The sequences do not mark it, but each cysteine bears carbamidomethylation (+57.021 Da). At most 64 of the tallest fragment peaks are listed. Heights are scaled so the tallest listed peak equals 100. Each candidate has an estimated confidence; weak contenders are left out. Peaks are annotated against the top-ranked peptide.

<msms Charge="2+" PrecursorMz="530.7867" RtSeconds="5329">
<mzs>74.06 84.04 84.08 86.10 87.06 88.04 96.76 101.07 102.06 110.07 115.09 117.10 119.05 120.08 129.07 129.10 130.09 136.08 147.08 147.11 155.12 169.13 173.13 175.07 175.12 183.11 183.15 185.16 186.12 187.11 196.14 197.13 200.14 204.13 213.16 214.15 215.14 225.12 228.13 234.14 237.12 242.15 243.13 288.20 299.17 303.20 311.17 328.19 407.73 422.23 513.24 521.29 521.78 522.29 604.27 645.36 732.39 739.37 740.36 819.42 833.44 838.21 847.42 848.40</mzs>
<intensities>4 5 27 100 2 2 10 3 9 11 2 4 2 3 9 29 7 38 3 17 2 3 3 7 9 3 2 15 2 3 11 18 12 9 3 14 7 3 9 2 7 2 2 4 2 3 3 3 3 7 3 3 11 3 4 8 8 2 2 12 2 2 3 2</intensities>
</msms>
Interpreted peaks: {"y1": 147.11, "y2": 204.13, "y3": 303.20, "y6": 645.36, "y7": 732.39, "y8": 819.42, "b2": 242.15, "y1-H2O": 129.10, "y1-NH3": 130.09, "y2-H2O": 186.12, "y2-NH3": 187.11, "b2-NH3": 225.12, "b3-H2O": 311.17, "b7-H2O": 740.36, "a1": 101.07, "a2": 214.15, "p-H2O^2": 521.78, "Imm-Q-NH3": 84.04, "Imm-K-NH3": 84.08, "Imm-L/I": 86.10, "Imm-N": 87.06, "Imm-D": 88.04}
Putative peptide: QISSDLNVGK
Certainty: 99%
Mods: none | Formula: C44H77N13O17 | Precursor error: +2.6 ppm | Share of listed intensity explained: 52% | Bond coverage: 6 of 9 | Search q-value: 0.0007 | Protein match: Elongation factor Ts, mitochondrial (TRIADDRAFT_23029, B3RRU7) | Observed mass: 1059.559 Da

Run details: The material is from Trichoplax sp. H2. Experimental condition: material: whole animals. Digest: trypsin. Peptides were fragmented with HCD and the spectra were recorded on Q Exactive.